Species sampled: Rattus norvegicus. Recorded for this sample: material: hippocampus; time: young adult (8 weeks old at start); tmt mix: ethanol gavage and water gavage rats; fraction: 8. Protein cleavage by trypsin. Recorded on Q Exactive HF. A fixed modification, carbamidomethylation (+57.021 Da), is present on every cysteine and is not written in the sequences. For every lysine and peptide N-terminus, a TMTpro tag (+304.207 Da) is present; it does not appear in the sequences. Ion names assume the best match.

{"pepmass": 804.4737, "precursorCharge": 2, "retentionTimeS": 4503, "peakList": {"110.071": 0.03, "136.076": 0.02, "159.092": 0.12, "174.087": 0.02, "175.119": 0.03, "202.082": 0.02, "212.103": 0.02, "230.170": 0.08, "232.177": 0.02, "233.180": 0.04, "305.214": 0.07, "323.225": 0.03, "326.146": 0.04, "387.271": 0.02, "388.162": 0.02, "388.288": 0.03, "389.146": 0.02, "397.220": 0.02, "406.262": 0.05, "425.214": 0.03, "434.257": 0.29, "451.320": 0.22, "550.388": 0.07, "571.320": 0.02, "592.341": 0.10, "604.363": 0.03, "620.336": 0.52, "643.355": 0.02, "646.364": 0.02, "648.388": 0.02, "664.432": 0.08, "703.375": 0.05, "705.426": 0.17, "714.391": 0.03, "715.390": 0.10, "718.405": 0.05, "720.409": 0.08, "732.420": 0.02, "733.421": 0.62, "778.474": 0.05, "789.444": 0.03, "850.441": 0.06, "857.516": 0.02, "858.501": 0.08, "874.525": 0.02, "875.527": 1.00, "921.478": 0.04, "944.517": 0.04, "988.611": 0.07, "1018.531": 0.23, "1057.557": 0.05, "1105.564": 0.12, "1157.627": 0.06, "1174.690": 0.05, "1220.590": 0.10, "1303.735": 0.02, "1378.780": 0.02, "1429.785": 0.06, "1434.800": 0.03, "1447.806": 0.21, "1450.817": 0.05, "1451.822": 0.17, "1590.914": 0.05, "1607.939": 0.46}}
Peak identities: 451.320: y1 +K | 550.388: y2 +V | 664.432: y3 +N | 778.474: y4 +N | 875.527: y5 +P | 988.611: y6 +I | 1174.690: y7 +W | 434.257: b1 +E | 620.336: b2 +W | 733.421: b3 +I | 944.517: b5 +PN | 1157.627: b7 +NV | 858.501: y5-17 | 406.262: a1 | 592.341: a2 | 705.426: a3 | 1607.939: precursor | 212.103: internal PN | 326.146: internal PNN | 425.214: internal PNNV | 159.092: immonium W | 305.214: whole tag
What it could be:
  EWIPNNVK: very high
Modified residues: only the fixed ones
Precursor mass error: +0.0 ppm
Intensity explained: 67%
Bonds covered: 7 of 7
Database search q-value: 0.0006
Measured neutral mass: 1606.933 Da
Cleavage: one end was not made by the enzyme
Stretches of unproven order: none